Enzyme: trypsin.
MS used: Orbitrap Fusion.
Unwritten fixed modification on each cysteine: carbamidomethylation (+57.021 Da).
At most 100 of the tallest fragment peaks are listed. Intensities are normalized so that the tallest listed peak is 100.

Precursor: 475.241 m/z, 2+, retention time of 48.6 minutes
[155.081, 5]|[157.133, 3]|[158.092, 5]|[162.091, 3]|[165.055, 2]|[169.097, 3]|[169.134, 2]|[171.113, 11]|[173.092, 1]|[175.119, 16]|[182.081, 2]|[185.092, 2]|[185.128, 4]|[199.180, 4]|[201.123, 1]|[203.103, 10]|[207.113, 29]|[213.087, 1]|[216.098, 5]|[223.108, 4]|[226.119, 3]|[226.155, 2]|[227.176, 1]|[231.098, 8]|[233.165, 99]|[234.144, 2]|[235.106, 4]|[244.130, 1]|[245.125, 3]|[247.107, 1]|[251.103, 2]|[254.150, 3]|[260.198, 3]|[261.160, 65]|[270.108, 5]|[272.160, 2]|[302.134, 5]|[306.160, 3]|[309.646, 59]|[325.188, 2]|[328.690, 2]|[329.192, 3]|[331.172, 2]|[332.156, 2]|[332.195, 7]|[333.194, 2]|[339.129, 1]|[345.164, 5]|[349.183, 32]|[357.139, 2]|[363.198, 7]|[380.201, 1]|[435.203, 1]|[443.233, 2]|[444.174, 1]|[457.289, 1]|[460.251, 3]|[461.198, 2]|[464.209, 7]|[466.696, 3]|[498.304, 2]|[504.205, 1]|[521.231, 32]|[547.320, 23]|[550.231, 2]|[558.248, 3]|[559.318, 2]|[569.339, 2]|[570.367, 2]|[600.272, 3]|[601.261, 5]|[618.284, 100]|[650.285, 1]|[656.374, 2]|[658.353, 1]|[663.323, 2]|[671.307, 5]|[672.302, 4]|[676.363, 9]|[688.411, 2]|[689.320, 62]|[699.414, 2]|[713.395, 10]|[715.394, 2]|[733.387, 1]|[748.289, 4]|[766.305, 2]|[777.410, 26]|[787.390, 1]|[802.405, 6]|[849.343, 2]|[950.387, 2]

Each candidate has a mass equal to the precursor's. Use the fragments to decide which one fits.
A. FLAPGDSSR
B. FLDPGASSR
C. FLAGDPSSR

Which one? A, FLAPGDSSR.

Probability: 99%
Fragment assignments:
155.081,PG internal
157.133,LA-CO internal
158.092,y1-NH3
169.097,AP internal
175.119,y1
185.128,LA internal
226.119,APG internal
233.165,a2
245.125,y2-NH3
261.160,b2
270.108,PGD internal
309.646,y6²⁺
331.172,y3-H2O
332.156,y3-NH3
332.195,b3
345.164,y7²⁺
349.183,y3
357.139,PGDS internal
444.174,PGDSS internal
464.209,y4
504.205,y5-NH3
521.231,y5
600.272,y6-H2O
601.261,y6-NH3
618.284,y6
671.307,y7-H2O
689.320,y7
802.405,y8
Likely interfering peptide: AVTEALTSR [z=2] - b2 171.113, b3 272.160, y3 363.198, y5 547.320, y6 676.363, y7 777.410